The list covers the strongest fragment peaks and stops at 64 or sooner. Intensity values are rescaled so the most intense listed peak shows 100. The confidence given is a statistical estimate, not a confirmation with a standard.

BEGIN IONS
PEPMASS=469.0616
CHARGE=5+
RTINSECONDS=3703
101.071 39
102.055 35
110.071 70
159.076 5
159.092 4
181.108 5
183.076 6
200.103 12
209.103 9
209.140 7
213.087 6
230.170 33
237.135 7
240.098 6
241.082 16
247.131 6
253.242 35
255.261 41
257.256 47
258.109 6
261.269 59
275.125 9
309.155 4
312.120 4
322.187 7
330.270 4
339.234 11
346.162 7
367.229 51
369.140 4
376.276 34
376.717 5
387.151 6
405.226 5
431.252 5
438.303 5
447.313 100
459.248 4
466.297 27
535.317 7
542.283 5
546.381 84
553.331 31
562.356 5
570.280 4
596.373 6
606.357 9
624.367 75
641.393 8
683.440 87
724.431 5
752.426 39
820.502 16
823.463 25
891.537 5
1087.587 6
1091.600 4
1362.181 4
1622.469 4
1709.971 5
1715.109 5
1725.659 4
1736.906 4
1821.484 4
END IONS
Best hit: [TMT6plex]-HVSAQAQEEQLAHHVAK[TMT6plex]
Estimated confidence: almost certain
Other candidates: -
PTMs: a TMT 6/10/11-plex tag on the N-terminus and a TMT 6/10/11-plex tag on K17
Chemical formula: C96[13C]8H167N29[15N]2O30
Mass error: +0.5 ppm
Matched intensity: 75%
Cleavages seen: 12 of 16
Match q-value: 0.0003
Observed mass: 2340.272 Da
Fragment matches:
  376.28 y1+
  447.31 y2+
  546.38 y3+
  683.44 y4+
  820.50 y5+
  891.54 y6+
  367.23 b1+
  466.30 b2+
  553.33 b3+
  624.37 b4+
  752.43 b5+
  376.72 b5++
  823.46 b6+
  535.32 b3-H2O+
  606.36 b4-H2O+
  339.23 a1+
  438.30 a2+
  596.37 a4+
  724.43 a5+
  159.08 internal SA
  181.11 internal AH-CO
  200.10 internal AQ
  209.10 internal AH
  209.14 internal HV-CO
  237.14 internal HV
  240.10 internal QE-H2O
  247.13 internal HH-CO
  258.11 internal QE
  275.13 internal HH
  322.19 internal LAH
  346.16 internal AHH
  369.14 internal QEE-H2O
  387.15 internal QEE
  459.25 internal LAHH
  101.07 imm(Q)
  102.06 imm(E)
  110.07 imm(H)
  230.17 intact tag

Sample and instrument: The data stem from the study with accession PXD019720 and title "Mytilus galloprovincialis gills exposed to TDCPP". The sample was taken from Mytilus galloprovincialis. The sample: run type: fraction series; material: gills; mixed conditions: control, solvent control (acetone) and TDCPP 10 µg/L at 7 and 28 days; extract: high pH reversed-phase peptide fraction; fraction: fraction 5. Enzymatic digestion was performed using trypsin. The peptides were measured on LTQ Orbitrap Elite.